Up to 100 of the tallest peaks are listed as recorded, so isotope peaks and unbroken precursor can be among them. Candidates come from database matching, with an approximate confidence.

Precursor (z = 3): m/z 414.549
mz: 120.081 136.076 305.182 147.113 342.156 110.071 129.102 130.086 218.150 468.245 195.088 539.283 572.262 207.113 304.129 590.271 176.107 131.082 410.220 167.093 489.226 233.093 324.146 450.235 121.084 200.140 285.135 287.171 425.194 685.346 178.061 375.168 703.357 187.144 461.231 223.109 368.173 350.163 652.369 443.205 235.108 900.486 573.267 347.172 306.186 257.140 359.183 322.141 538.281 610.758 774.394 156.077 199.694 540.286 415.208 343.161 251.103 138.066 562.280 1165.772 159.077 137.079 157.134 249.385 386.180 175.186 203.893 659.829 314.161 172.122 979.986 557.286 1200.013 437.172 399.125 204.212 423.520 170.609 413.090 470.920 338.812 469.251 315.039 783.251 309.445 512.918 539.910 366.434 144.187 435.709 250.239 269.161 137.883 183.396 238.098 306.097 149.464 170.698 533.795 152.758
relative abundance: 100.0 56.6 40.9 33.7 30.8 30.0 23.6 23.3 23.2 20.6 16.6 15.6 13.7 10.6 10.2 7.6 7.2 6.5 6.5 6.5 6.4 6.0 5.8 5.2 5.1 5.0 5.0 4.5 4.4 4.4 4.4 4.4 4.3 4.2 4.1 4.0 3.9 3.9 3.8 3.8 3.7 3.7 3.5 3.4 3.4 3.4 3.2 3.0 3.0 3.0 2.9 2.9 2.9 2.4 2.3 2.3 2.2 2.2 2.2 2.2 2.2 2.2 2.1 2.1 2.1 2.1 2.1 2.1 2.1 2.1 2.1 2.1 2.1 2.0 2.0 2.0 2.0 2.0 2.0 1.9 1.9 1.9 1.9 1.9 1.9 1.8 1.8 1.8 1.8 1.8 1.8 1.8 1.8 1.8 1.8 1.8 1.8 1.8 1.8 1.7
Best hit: FGHFTLAYSAK
Assignment confidence: 0.99
Calculated mass: 1240.6241 Da
Explained intensity: 82%
Cleavages seen: 8 of 10
Species: Homo sapiens
Ions assigned:
ion	m/z
H immonium	110.071
F immonium	120.081
F immonium 13C	121.084
y1-18	129.102
y1-17	130.086
internal SA-28	131.082
Y immonium	136.076
Y immonium 13C	137.079
y1	147.113
internal SA	159.077
internal GH-28	167.093
internal GH	195.088
y2-18	200.140
internal AY-28	207.113
y2	218.150
internal YS-28	223.109
internal YS-18	233.093
internal AY	235.108
internal YS	251.103
internal HF-28	257.140
internal HF	285.135
y3-18	287.171
internal AYS-18	304.129
y3	305.182
y3 13C	306.186
a3	314.161
internal AYS	322.141
b3-18	324.146
b3	342.156
b3 13C	343.161
internal HFT-18	368.173
internal HFT	386.180
internal GHFT	443.205
y4-18	450.235
a4	461.231
y4	468.245
y4 13C	469.251
b4	489.226
y5	539.283
y5 13C	540.286
a5	562.280
b5-18	572.262
b5-18 13C	573.267
b5	590.271
y6	652.369
b6-18	685.346
b6	703.357
b7	774.394
y8	900.486

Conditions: Organism: Homo sapiens. Protease used: trypsin. The experiment used HCD for fragmentation.